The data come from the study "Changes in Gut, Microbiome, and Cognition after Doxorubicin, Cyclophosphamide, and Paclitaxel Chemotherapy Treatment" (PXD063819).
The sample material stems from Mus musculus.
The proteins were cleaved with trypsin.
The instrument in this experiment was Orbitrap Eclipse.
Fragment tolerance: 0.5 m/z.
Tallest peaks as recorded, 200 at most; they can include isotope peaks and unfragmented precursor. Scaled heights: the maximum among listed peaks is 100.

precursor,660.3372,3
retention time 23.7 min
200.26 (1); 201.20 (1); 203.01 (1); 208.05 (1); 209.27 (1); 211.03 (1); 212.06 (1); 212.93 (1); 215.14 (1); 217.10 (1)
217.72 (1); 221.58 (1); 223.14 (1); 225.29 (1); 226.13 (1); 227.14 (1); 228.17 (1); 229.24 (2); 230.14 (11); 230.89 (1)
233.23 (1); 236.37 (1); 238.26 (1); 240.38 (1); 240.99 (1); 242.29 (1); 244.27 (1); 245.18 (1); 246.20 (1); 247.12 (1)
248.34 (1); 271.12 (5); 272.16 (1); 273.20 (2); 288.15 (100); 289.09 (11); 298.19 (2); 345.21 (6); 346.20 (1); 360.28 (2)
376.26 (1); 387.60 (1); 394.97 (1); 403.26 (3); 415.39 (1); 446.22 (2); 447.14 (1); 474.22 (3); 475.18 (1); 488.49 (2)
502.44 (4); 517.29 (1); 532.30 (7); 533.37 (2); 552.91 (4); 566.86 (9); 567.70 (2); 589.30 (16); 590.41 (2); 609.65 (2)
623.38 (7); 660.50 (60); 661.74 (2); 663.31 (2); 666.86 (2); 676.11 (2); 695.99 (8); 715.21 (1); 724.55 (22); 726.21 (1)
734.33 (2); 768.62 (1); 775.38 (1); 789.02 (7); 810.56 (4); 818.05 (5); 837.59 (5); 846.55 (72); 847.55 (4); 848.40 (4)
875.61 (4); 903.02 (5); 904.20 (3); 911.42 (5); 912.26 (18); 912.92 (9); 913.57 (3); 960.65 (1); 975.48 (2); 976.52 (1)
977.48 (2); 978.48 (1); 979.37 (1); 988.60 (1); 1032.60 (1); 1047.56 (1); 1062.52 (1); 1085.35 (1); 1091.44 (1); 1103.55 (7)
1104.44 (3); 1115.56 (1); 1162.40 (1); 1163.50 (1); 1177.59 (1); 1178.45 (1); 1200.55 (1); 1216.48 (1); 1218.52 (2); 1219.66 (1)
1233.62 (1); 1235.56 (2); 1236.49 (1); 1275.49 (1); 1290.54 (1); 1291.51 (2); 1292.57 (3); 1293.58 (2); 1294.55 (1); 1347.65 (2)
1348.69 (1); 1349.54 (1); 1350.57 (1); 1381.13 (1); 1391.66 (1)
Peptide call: [TMT6plex]-DEDGK[TMT6plex]ELSDEDIR (0.99)
Mods: a TMT 6/10/11-plex tag on the N-terminus and a TMT 6/10/11-plex tag on K5
Order not fixed by the main ion series: G4-K5
Explained peaks:
- 271.12: y2-17
- 288.15: y2
- 345.21: b1
- 403.26: y3
- 474.22: b2
- 475.18: b2 iso1
- 502.44: b5(2+)
- 532.30: y4
- 533.37: y4 iso1
- 566.86: b6(2+)
- 589.30: b3
- 590.41: b3 iso1
- 623.38: b7(2+)
- 666.86: b8(2+)
- 695.99: y10(2+)
- 724.55: b9(2+)
- 789.02: b10(2+)
- 818.05: y12(2+)
- 837.59: b11-18(2+)
- 846.55: b11(2+)
- 903.02: b12(2+)